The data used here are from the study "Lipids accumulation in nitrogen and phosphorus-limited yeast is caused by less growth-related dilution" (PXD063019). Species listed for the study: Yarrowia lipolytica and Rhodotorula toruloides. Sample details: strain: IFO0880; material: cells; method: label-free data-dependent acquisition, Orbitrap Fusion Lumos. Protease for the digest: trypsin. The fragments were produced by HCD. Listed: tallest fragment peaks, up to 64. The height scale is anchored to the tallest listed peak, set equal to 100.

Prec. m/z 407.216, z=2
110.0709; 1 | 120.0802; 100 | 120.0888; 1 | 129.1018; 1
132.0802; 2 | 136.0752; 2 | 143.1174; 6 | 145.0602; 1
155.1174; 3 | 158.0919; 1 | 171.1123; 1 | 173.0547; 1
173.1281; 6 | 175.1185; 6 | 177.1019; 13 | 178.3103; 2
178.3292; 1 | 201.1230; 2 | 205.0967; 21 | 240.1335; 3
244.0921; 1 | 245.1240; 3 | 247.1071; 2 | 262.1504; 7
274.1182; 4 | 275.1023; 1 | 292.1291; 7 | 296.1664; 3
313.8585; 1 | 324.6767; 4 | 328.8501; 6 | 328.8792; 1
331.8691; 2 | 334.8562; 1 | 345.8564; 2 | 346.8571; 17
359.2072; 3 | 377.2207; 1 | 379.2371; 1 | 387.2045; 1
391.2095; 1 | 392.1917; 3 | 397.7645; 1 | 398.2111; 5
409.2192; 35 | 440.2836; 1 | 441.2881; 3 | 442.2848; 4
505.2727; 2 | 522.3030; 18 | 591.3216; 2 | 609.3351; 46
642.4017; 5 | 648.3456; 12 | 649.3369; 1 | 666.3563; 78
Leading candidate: FGSLFSR
Posterior probability: 0.99
Mods: none
Molecular formula: C38H56N10O10
Backbone bonds with an ion: 6 of 6
Residues the ladder does not order: none
Peak labels:
175.1185  y1 +R
262.1504  y2 +S
409.2192  y3 +F
522.3030  y4 +L
609.3351  y5 +S
666.3563  y6 +G
205.0967  b2 +FG
292.1291  b3 +S
158.0919  y1-17
245.1240  y2-17
391.2095  y3-18
392.1917  y3-17
505.2727  y4-17
591.3216  y5-18
296.1664  y5-18^2+
648.3456  y6-18
324.6767  y6-18^2+
274.1182  b3-18
387.2045  b4-18
177.1019  a2
398.2111  p-18^2+
145.0602  GS internal
173.1281  SL-28 internal
201.1230  SL internal
120.0802  imm(F)